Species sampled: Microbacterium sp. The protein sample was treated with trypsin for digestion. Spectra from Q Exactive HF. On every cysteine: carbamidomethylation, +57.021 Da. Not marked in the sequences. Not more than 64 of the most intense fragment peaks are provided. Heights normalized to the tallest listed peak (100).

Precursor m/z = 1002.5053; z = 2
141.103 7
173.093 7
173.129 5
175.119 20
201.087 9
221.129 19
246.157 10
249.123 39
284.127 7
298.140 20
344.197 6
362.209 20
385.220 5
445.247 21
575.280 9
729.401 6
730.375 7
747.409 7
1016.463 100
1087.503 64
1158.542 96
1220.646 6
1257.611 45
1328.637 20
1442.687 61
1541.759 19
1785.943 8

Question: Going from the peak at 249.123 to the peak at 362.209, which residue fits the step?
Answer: The gap is 113.086, which matches leucine or isoleucine (L/I), residue mass 113.084.

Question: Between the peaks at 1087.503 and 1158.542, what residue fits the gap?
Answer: The distance between the peaks is 71.039, which fits the residue mass of alanine (A), 71.037.

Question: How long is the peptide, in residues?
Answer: 19 residues in total.

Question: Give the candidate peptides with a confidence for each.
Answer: TFLTVNAVAAPTQDEAEAR
How sure: 99%
Other contenders: none

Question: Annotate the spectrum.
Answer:
175.119 → y1
246.157 → y2
575.280 → y5
1016.463 → y9
1087.503 → y10
1158.542 → y11
1257.611 → y12
1328.637 → y13
1442.687 → y14
1541.759 → y15
249.123 → b2
362.209 → b3
747.409 → b7
344.197 → b3-H2O
445.247 → b4-H2O
729.401 → b7-H2O
730.375 → b7-NH3
221.129 → a2
173.093 → internal EA-CO
201.087 → internal EA

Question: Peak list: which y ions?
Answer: y1, y2, y5, y9, y10, y11, y12, y13, y14 and y15.